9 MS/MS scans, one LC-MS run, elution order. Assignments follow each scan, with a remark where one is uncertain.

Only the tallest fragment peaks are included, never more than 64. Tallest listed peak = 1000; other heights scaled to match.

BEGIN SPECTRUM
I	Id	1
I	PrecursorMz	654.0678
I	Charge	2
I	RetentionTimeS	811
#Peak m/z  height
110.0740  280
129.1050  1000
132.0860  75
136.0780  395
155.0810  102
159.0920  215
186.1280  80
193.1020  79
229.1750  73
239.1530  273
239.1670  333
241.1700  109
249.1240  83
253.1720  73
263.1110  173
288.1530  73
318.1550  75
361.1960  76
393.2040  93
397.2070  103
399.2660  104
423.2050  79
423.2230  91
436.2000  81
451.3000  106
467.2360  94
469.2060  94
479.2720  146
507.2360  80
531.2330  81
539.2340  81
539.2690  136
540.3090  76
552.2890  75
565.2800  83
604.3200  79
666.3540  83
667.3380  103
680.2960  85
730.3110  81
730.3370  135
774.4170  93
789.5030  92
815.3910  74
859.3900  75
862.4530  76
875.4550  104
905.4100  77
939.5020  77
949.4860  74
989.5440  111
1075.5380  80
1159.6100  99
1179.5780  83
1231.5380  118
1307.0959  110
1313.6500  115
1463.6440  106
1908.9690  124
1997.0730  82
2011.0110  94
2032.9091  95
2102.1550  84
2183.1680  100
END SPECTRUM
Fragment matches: no assignments
Likeliest peptide: no reliable match

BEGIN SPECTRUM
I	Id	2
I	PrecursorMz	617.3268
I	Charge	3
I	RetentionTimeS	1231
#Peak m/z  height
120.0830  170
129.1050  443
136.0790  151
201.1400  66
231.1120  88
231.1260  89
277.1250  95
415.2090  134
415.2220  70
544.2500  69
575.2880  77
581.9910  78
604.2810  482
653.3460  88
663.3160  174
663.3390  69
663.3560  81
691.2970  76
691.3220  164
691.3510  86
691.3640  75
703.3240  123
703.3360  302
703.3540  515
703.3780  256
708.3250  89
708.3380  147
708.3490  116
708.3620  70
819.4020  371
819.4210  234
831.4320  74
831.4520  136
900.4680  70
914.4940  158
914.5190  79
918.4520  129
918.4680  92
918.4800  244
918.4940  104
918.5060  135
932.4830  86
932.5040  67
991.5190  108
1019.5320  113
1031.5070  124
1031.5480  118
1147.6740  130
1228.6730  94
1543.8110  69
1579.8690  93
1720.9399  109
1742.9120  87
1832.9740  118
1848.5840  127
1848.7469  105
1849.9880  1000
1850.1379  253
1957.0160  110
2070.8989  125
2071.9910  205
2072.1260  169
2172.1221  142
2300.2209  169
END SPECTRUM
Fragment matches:
ion	m/z
y4	604.2810
y5	703.3540
y6	831.4520
y7	918.4800
y8	1031.5480
b3	415.2090
b4	544.2500
b5	691.3220
b6	819.4210
b7	932.5040
b8	1019.5320
y7-H2O	900.4680
y13-H2O	1720.9399
b7-H2O	914.4940
b10-H2O	1228.6730
a2	231.1120
imm F	120.0830
Likeliest peptide: (-17.03)-QFREFKLSKVWRDQ, secure, 99%
Molecular formula: C86H128N24O22 | Share of listed intensity explained: 30% | Protein match: Transferrin receptor protein 1 (TFRC, P02786) | Residues: 172-185

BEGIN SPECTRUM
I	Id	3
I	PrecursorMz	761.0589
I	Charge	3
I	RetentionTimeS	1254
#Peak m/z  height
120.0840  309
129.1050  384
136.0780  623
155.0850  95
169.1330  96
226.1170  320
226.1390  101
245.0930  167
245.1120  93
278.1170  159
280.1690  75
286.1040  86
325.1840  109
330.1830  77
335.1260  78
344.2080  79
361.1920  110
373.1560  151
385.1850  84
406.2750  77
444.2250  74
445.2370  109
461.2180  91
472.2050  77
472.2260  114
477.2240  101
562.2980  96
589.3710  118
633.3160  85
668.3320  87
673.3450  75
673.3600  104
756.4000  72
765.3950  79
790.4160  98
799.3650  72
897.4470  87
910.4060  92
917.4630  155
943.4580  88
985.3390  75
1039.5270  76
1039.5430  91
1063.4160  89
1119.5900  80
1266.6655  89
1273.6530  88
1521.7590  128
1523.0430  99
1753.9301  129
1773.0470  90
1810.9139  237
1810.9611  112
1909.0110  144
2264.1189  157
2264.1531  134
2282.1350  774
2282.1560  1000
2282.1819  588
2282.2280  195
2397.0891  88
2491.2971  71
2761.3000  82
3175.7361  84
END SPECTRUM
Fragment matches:
ion	m/z
y4	477.2240
y6	633.3160
y8	910.4060
y17	1909.0110
b2	245.0930
b3	373.1560
b4	472.2260
b6	668.3320
y10-H2O	1119.5900
a4	444.2250
imm Y	136.0780
Likeliest peptide: M(+15.99)PQVPVFTVEVKNYGVKNSE, probable, 90%
Molecular formula: C102H161N25O32S | Share of listed intensity explained: 17% | Protein match: Interferon gamma receptor 1 (IFNGR1, P15260) | Residues: 53-72

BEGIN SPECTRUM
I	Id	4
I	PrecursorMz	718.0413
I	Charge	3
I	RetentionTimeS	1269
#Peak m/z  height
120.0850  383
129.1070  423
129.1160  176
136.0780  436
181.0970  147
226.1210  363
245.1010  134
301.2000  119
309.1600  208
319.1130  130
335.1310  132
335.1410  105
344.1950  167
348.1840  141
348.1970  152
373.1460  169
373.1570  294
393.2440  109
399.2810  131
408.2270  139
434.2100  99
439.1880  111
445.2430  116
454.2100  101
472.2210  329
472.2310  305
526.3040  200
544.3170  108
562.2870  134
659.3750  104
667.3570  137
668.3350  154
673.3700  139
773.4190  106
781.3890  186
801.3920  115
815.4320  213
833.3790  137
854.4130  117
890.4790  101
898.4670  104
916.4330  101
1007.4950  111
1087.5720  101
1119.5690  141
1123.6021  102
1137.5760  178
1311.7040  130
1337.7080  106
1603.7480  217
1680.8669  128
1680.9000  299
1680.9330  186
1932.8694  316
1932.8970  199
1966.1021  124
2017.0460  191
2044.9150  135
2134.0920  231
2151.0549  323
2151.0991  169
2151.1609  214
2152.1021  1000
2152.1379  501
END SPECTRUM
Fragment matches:
ion	m/z
y3	348.1840
y7	781.3890
y10	1137.5760
y12	1337.7080
y15	1680.9000
y16^2	890.4790
b3	373.1570
b4	472.2210
b6	668.3350
y10-H2O	1119.5690
b2-CH4SO	181.0970
b4-H2O	454.2100
b8-H2O	898.4670
precursor	2152.1021
int(NYG)	335.1310
int(PVF)	344.1950
int(PVFT)	445.2430
imm Y	136.0780
Likeliest peptide: M(+15.99)PQVPVFTVEVKNYGVKNS, probable, 90%
Molecular formula: C97H154N24O29S | Share of listed intensity explained: 33% | Protein match: Interferon gamma receptor 1 (IFNGR1, P15260) | Residues: 53-71

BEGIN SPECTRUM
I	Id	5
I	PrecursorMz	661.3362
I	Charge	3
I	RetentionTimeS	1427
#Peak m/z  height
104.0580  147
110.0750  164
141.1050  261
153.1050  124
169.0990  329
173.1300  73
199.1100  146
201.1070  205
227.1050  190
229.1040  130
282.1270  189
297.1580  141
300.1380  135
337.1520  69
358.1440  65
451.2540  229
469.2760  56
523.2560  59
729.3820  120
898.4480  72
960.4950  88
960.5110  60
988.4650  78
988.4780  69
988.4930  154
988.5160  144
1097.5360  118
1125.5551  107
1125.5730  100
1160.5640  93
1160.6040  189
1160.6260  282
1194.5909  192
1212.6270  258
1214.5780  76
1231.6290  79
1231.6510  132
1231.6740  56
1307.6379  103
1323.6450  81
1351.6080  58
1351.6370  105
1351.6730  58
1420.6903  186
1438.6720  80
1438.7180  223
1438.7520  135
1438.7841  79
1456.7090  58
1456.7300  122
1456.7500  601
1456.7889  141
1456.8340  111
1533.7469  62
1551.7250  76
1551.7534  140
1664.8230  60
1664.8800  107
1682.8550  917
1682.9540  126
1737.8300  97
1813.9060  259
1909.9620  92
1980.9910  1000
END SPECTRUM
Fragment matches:
ion	m/z
y4	469.2760
y10	1160.6260
y11	1231.6510
y13	1456.7889
y15	1682.8550
y16	1813.9060
b2	169.0990
b3	300.1380
b16	1737.8300
y13-H2O	1438.7520
y15-H2O	1664.8800
y16-H2O^2	898.4480
b3-H2O	282.1270
a2	141.1050
int(PQA)	297.1580
int(MPE)	358.1440
Likeliest peptide: APMPEPQAPGRYFAHSIL, probable, 90%
Molecular formula: C91H136N24O24S | Share of listed intensity explained: 32%

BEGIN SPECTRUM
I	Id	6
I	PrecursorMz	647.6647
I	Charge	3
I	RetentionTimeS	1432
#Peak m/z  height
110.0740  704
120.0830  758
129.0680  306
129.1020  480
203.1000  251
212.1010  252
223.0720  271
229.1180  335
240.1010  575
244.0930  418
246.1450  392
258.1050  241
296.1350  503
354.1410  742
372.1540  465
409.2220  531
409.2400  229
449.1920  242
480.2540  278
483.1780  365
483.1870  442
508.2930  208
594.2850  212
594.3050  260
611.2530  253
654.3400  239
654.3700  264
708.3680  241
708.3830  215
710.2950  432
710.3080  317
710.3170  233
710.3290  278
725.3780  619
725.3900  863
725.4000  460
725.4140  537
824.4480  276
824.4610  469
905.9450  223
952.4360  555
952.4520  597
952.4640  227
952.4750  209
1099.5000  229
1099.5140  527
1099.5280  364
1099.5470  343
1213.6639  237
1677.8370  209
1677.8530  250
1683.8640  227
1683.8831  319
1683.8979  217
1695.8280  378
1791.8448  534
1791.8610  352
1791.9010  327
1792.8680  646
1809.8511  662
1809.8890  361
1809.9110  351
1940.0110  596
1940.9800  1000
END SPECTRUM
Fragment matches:
ion	m/z
y2	246.1450
y6	654.3700
y7	725.3900
y8	824.4610
y11	1213.6639
y15	1683.8831
b2	258.1050
b3	372.1540
b15	1695.8280
b16	1809.8890
y2-NH3	229.1180
y7-NH3	708.3680
b2-H2O	240.1010
b3-H2O	354.1410
b4-H2O	483.1870
b5-H2O	611.2530
b6-H2O	710.3080
b8-H2O	952.4520
b9-H2O	1099.5140
b15-H2O	1677.8370
b16-H2O	1791.8610
b16-NH3	1792.8680
precursor	1940.9800
int(NE)	244.0930
int(ASH)	296.1350
int(ASHI)	409.2220
imm H	110.0740
imm F	120.0830
Likeliest peptide: EQNEQVKNFVASHIANI, secure, 99%
Molecular formula: C84H133N25O28 | Share of listed intensity explained: 52% | Protein match: Apolipoprotein B-100 (APOB, P04114) | Residues: 584-600

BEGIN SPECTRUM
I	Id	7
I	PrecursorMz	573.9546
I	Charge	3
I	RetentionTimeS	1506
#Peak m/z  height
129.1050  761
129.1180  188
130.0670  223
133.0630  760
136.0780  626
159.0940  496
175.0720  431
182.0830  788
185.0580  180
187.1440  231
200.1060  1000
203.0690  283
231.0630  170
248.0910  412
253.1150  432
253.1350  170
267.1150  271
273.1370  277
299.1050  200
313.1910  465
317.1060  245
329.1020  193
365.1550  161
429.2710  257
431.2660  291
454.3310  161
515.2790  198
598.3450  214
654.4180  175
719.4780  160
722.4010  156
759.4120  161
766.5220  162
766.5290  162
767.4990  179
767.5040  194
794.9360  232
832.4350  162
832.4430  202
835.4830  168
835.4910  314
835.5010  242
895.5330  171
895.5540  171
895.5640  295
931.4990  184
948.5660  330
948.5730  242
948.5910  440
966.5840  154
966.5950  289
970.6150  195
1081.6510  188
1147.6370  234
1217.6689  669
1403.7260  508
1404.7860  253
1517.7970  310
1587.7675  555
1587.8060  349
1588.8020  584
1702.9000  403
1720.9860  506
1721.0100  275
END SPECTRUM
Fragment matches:
ion	m/z
y1	133.0630
y2	248.0910
y7	832.4430
y8	931.4990
y11	1217.6689
y12	1403.7260
y13	1517.7970
y13^2	759.4120
b2	203.0690
b3	317.1060
b14	1587.8060
y2-NH3	231.0630
b2-H2O	185.0580
a2	175.0720
imm W	159.0940
b14 13C	1588.8020
Likeliest peptide: DSNWASKVEKLTLDN, secure, 99%
Molecular formula: C74H118N20O27 | Share of listed intensity explained: 30% | Protein match: Transferrin receptor protein 1 (TFRC, P02786) | Residues: 525-539

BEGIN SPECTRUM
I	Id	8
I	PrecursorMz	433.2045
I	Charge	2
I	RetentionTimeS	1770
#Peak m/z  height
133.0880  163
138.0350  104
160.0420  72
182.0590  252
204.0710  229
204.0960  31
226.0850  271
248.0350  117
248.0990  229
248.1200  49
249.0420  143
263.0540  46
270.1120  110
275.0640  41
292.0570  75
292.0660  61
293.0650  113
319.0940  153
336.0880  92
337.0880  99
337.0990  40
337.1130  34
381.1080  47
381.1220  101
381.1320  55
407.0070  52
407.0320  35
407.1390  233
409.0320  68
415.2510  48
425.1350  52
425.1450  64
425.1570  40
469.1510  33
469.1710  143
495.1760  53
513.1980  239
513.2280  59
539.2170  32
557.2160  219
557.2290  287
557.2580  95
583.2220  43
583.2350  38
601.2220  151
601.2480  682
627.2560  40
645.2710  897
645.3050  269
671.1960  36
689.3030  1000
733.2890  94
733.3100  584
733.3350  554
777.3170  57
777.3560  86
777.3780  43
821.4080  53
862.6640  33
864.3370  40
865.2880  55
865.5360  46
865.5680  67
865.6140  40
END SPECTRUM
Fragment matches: no assignments
Likeliest peptide: none found

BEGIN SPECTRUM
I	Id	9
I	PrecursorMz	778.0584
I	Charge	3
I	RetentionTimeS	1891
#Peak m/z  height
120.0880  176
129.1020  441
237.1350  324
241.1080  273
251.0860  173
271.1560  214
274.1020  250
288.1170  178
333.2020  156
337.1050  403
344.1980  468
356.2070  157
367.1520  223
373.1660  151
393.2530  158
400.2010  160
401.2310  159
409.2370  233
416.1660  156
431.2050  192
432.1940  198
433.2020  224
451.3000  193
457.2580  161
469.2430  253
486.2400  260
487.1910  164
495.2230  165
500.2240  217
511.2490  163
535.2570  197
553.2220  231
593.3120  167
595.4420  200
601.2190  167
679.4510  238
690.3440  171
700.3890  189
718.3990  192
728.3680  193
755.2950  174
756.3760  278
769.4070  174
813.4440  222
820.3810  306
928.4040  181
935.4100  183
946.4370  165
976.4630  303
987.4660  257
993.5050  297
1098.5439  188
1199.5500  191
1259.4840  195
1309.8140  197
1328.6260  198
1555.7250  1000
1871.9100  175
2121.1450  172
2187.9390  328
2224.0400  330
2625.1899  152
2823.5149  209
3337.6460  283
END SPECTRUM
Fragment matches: no assignments
Likeliest peptide: unidentified

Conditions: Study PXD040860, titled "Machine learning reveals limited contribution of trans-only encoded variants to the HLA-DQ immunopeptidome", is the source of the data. The sample under study is from Homo sapiens. Experimental condition: run type: fraction series; strain: IHW09072; material: HLA-homozygous B lymphoblastoid cells; medium: RPMI with 15% fetal bovine serum and sodium pyruvate; extract: HLA-DQ-bound peptides (SPVL3 antibody affinity eluate); fraction: RP-HPLC fraction 23. Enzyme field: none; sample not digested. The instrument used was TripleTOF 5600.